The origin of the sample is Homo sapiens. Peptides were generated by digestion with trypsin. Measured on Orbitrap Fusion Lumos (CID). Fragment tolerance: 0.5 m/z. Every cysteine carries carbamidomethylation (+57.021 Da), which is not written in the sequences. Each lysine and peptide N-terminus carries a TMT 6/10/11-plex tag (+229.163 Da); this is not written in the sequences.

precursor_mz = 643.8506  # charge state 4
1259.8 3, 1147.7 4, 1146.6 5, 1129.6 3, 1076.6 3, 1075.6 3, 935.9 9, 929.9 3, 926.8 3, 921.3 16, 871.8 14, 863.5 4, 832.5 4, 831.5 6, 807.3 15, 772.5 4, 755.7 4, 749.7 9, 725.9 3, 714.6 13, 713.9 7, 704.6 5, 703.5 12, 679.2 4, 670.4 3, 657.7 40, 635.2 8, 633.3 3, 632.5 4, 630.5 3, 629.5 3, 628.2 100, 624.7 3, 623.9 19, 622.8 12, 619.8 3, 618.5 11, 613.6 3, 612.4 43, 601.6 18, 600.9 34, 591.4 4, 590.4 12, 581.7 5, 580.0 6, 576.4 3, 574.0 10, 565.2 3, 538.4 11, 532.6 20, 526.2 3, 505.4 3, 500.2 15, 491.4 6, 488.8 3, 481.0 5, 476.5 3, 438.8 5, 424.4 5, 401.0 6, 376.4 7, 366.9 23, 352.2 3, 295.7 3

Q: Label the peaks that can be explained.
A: y1 = 376.4, y4^2 = 366.9, y8^2 = 600.9, y9^2 = 657.7, y11^2 = 749.7, y11^3 = 500.2, y12^2 = 807.3, y13^2 = 871.8, y14^2 = 935.9, b2 = 491.4, b3 = 590.4, b4 = 703.5, b5 = 831.5, b7 = 1075.6, b8 = 1146.6, b8^2 = 574.0, b9 = 1259.8, b11^2 = 755.7, b14^2 = 921.3, b8-17 = 1129.6, y2 or y7^2 = 532.6, y12^3 or b7^2 = 538.4, b3 M+1 = 591.4, b4 M+1 = 704.6, b5 M+1 = 832.5, b8 M+1 = 1147.7

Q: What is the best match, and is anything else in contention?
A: NM(+15.99)VLQEDAILHSEDSLRK (prob. 99%)

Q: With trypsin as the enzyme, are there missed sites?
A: 1; cleavage was missed after R17.

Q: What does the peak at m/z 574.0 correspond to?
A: The peak at m/z 574.0 is assigned to b8^2, which represents the first 8 residues (NMVLQEDA), charge 2+.

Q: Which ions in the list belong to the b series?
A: b2, b3, b4, b5, b7, b8, b9, b11 and b14.

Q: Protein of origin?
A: BLOC-1-related complex subunit 7 (BORCS7, Q96B45), residues 55 to 72.